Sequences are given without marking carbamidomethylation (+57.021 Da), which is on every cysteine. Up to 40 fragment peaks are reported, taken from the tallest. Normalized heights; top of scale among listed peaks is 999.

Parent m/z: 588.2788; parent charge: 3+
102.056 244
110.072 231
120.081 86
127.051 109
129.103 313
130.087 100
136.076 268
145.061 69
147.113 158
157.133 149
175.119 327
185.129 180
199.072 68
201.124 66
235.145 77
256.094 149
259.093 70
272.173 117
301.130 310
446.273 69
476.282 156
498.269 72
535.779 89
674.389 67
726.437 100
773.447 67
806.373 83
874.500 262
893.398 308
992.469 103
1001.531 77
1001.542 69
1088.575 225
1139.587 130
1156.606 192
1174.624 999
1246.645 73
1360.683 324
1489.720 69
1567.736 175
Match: GSEEGGASSSSTHITSLR, 99%
Modifications: none
Formula: C69H115N23O31
Theoretical neutral mass: 1761.8129 Da
Precursor mass error: +0.9 ppm
Bonds covered: 9 of 17
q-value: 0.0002
Source protein: Ubiquitin-protein ligase, putative (Tb04.5E12.890, Q580A5)
Residues: 237-254
Protein's organism: Trypanosoma brucei
Precursor neutral mass: 1761.815 Da
Stretches of unproven order: G1-S2, A7-S8, S10-T12, H13-I14, T15-L17
Peak identities:
m/z 175.119: y1
m/z 476.282: y4
m/z 726.437: y6
m/z 1001.542: y9
m/z 1088.575: y10
m/z 1246.645: y12
m/z 1360.683: y14
m/z 1489.720: y15
m/z 145.061: b2
m/z 535.779: y10-18^2
m/z 127.051: b2-18
m/z 256.094: b3-18
m/z 102.056: imm E
m/z 110.072: imm H

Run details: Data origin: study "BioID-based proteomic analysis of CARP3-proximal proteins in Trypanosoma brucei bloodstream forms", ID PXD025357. The specimen is from Trypanosoma brucei. Conditions of this sample: material: cells; time: bloodstream form. Proteins were digested with trypsin. The instrument in this experiment was Q Exactive. Peaks come from MaxQuant's processed lists, in which most multiply charged fragments are given as 1+.